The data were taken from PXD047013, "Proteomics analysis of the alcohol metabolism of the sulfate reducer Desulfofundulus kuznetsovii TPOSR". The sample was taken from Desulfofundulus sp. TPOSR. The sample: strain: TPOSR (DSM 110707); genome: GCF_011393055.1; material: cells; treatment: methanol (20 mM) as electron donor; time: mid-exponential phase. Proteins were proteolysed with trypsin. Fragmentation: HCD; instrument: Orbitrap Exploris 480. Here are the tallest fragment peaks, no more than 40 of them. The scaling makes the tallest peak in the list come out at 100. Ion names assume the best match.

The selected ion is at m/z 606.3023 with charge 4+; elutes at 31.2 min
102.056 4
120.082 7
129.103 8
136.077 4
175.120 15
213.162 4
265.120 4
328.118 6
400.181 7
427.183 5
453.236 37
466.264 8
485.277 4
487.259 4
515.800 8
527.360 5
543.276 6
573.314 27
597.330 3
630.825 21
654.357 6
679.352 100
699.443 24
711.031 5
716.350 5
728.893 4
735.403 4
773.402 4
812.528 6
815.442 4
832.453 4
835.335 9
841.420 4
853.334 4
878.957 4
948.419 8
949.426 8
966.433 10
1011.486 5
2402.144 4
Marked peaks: a1 (102.056); imm(Y) (136.077); y1 (175.120); int(LV) (213.162); a2 (265.120); int(PDD) (328.118); int(VPDD) (427.183); y12^3 (453.236); y8^2 (466.264); y9^2 (515.800); y10^2 (573.314); y11^2 (630.825); y12^2 (679.352); y6-NH3 (716.350); y13^2 (728.893); y7 (832.453); b7-H2O (835.335); b8-H2O (948.419); b8-H2O 13C (949.426); b8 (966.433)
Best hit: EYMDKGELVPDDVVVGMVRDR (90%)
Modified residues: none; Chemical formula: C103H168N28O35S2; Calculated monoisotopic mass: 2421.1668 Da; Intensity explained: 72%; Bonds covered: 8 of 20; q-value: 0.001; From protein: Adenylate kinase (adk, A0A1M6DJV5); Protein positions: 51-71; Precursor neutral mass: 2421.180 Da; Order taken from the database: E1-L8, V15-D20